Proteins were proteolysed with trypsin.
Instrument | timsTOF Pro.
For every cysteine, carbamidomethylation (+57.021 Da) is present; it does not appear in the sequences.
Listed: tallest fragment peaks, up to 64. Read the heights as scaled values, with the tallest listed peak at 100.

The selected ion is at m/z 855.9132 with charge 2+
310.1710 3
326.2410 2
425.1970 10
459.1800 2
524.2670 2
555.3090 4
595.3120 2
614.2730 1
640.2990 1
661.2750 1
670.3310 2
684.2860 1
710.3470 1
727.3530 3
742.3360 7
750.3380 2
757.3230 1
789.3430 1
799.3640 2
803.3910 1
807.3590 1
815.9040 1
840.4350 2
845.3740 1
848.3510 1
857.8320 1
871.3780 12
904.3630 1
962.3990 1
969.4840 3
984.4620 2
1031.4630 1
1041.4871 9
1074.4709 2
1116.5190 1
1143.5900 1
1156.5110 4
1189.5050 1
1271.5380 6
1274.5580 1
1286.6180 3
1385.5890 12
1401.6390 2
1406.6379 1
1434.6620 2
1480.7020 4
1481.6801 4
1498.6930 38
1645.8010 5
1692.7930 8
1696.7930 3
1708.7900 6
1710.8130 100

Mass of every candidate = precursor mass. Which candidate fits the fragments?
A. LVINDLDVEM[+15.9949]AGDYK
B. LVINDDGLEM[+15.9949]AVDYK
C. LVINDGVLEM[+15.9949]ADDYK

B, LVINDDGLEM[+15.9949]AVDYK. In terms of matched b and y ions, the counts are 11 for A, 22 for B and 11 for C.

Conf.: 99%
Fragment annotation: {"y2": 310.17, "b3": 326.24, "y3": 425.20, "y4": 524.27, "b5": 555.31, "y5": 595.31, "b6": 670.33, "y12-H2O 2+": 684.29, "b7-NH3": 710.35, "b7": 727.35, "y6": 742.34, "y14 2+": 799.36, "b8": 840.44, "y7": 871.38, "b9": 969.48, "y8": 984.46, "y9": 1041.49, "b10": 1116.52, "y10": 1156.51, "y11": 1271.54, "b12": 1286.62, "y12": 1385.59, "b13": 1401.64, "y13-CH4SO": 1434.66, "y13": 1498.69, "prec": 1710.81}